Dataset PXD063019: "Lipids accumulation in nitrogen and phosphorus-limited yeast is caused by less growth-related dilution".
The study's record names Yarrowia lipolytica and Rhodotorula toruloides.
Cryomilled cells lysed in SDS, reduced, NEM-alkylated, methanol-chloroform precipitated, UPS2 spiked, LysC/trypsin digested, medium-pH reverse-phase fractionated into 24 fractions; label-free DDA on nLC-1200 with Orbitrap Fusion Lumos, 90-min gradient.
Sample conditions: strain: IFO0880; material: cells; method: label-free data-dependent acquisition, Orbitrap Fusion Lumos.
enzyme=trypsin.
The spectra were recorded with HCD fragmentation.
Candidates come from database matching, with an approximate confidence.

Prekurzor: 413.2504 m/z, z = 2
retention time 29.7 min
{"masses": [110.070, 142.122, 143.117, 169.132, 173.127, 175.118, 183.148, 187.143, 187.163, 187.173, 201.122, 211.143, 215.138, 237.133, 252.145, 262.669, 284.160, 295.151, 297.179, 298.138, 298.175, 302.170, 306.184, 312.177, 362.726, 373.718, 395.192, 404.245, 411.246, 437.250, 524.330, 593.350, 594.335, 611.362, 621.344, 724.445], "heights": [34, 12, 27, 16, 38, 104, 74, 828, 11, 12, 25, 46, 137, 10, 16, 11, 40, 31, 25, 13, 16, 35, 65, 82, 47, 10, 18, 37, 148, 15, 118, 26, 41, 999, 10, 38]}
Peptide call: TLSLVHR, probability 0.99
PTMs: none
Error: -0.7 ppm
Explained intensity: 91%
Neutral mass: 824.486 Da
Fragment annotation: y5 (611.362), a2 (187.143), y3 (411.246), b2 (215.138), y4 (524.330), y1 (175.118), y2 (312.177), y5(2+) (306.184), y6(2+) (362.726), y5-17 (594.335), b3-18 (284.160), int. LS-28 (173.127), y6 (724.445), prec-18(2+) (404.245), b3 (302.170), immonium H (110.070), y2-17 (295.151), y5-18 (593.350), int. LS (201.122), y5-18(2+) (297.179), int. SLVH (437.250), y4(2+) (262.669), int. VH (237.133)